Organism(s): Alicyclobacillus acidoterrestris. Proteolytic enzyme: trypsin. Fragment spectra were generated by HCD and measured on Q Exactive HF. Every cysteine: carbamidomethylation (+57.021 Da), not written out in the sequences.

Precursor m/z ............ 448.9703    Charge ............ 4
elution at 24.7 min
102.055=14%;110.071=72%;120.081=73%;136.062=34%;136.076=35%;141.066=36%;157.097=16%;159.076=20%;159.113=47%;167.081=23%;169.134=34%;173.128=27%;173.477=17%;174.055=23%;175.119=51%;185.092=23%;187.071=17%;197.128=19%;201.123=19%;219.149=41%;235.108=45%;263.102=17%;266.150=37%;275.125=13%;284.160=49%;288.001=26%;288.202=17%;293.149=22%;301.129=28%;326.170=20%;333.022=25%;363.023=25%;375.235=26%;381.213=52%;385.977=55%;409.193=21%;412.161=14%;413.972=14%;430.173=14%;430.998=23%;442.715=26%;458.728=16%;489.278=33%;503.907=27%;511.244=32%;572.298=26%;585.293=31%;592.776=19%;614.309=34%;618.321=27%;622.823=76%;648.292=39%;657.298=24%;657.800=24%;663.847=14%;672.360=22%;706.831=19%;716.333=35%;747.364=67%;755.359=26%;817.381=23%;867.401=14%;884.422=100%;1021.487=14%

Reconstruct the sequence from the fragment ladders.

The precursor has m/z 448.9703 and charge 4+, which gives a neutral mass of 1791.852 Da.

Start at 19.018 (water plus a proton) and follow the y series from the C-terminus:
y1 175.119: +156.101 = R
y2 288.202: +113.083 = L/I
y3 375.235: +87.033 = S
y4 489.278: +114.043 = N
y5 618.321: +129.043 = E
y6 747.364: +129.043 = E
y7 884.422: +137.058 = H
y8 1021.487: +137.065 = H
Difference between MH+ and the last y ion: 771.37 = a gap, not read here

Take a proton (1.007) as the start and read the b series from the N-terminus:
b2 185.092: +184.085 = a gap that fits P + S (order open)
b3 284.160: +99.068 = V
b4 381.213: +97.053 = P

Given the precursor mass, the b ion at 381.213 and the y ion at 1021.487 break bonds that are 391.17 apart: a gap, not read here

From these steps alone: [184.085]VP[391.17]HHEENSLR. L stands for leucine or isoleucine, which have the same mass.

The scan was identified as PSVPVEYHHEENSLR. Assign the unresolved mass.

184.085 Da is PS, whose residues add up to 184.085.
391.17 Da is VEY, whose residues add up to 391.174.
The whole peptide comes to 1791.854 Da, against 1791.852 measured.

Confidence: very high, 99%
Labelled peaks:
175.119 y1
288.202 y2
375.235 y3
489.278 y4
618.321 y5
747.364 y6
884.422 y7
442.715 y7++
1021.487 y8
511.244 y8++
592.776 y9++
657.298 y10++
706.831 y11++
755.359 y12++
503.907 y12+++
185.092 b2
284.160 b3
381.213 b4
867.401 y7-NH3
648.292 y10-H2O++
167.081 b2-H2O
266.150 b3-H2O
157.097 a2
169.134 int(VP-CO)
173.128 int(SL-CO)
197.128 int(VP)
201.123 int(SL)
275.125 int(HH)
301.129 int(YH)
326.170 int(PVE)
412.161 int(EYH-H2O)
430.173 int(EYH)
102.055 imm E
110.071 imm H
136.076 imm Y
657.800 y10++ isotope